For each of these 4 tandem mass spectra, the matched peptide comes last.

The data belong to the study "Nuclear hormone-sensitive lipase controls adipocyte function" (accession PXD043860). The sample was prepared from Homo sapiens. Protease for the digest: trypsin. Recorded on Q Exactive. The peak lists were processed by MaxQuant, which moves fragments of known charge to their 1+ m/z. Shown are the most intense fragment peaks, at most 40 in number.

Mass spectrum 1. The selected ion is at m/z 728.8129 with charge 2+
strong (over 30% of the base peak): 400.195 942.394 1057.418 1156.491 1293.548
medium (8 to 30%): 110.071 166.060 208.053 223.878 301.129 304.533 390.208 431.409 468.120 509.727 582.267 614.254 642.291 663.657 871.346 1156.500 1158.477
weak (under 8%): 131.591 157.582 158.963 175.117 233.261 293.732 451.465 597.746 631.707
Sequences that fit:
1. YHVDANDHDQSR, 99%
Ion assignments:
110.071 → imm(H)
175.117 → y1
301.129 → b2
390.208 → y3
400.195 → b3
642.291 → y5
942.394 → y8
1057.418 → y9
1156.500 → y10
1293.548 → y11

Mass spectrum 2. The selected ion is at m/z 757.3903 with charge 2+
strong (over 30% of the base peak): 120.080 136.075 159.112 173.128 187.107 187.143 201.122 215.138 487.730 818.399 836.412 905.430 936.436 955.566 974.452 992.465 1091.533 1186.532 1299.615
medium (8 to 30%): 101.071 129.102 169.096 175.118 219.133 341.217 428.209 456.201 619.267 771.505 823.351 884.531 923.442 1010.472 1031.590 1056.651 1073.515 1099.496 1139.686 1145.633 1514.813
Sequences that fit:
1. QSSGLYSLSSVVSVT, 90%
Ion assignments:
101.071 → a1
136.075 → imm(Y)
201.122 → y2-H2O
219.133 → y2
456.201 → b5-NH3
619.267 → b6-NH3
818.399 → b8-H2O
836.412 → b8
905.430 → b9-H2O
923.442 → b9
992.465 → b10-H2O
1010.472 → b10
1091.533 → b11-H2O

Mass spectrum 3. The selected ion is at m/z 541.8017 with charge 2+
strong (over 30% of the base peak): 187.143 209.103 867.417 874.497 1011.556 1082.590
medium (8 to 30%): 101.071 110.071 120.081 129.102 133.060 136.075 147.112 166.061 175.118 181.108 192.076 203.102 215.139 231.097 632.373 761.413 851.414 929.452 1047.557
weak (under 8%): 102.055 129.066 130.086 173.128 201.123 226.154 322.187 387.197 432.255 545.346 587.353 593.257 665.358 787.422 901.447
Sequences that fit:
1. AHLESLVASR, 99%
Ion assignments:
102.055 → imm(E)
110.071 → imm(H)
173.128 → int(SL-CO)
175.118 → y1
181.108 → a2
201.123 → int(SL)
209.103 → b2
322.187 → b3
432.255 → y4
632.373 → y6
761.413 → y7
874.497 → y8
1011.556 → y9
1082.590 → precursor

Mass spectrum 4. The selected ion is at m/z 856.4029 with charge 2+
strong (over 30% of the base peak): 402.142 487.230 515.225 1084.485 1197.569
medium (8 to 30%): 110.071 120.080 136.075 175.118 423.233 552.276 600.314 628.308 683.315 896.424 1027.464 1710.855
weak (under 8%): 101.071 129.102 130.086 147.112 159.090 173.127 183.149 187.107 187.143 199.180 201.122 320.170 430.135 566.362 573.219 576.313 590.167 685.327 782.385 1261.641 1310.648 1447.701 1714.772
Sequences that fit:
1. LC(+47.98)HLLGMNVMEFTR, 90%
Ion assignments:
110.071 → imm(H)
120.080 → imm(F)
175.118 → y1
402.142 → b3
423.233 → y3
487.230 → a4
515.225 → b4
552.276 → y4
600.314 → a5
628.308 → b5
683.315 → y5
685.327 → b6
782.385 → y6
896.424 → y7
1027.464 → y8
1084.485 → y9
1197.569 → y10
1310.648 → y11
1447.701 → y12